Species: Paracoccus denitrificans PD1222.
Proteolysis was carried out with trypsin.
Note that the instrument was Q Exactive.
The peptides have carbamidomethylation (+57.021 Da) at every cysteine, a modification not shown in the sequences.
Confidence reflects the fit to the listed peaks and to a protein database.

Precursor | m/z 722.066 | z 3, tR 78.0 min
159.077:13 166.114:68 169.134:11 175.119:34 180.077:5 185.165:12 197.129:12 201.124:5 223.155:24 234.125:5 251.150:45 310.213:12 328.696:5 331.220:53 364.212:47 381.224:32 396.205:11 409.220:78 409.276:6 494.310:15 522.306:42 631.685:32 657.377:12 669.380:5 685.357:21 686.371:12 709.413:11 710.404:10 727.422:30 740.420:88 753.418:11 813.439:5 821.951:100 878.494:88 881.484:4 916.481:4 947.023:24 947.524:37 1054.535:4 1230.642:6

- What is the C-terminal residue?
  Arginine, R.

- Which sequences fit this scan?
  SALHLYPVLVTQDAPLDRR
Match confidence: 99%

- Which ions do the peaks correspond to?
  821.951 is y14²⁺, 878.494 is y15²⁺, 740.420 is y13²⁺, 409.220 is b4, 166.114 is y2²⁺, 331.220 is y2, 364.212 is y6²⁺, 251.150 is int(LH), 522.306 is b5, 947.524 is y16²⁺ 13C, 175.119 is y1, 631.685 is y16³⁺, 381.224 is a4, 727.422 is y6, 223.155 is int(LH-CO), 947.023 is y16²⁺, 494.310 is a5, 159.077 is b2, 310.213 is int(PVL), 197.129 is int(PV), 169.134 is int(PV-CO), 709.413 is y6-H2O, 201.124 is int(VT), 328.696 is y5²⁺, 813.439 is y14-NH3²⁺, 669.380 is y17³⁺, 881.484 is b8, 1054.535 is y9-NH3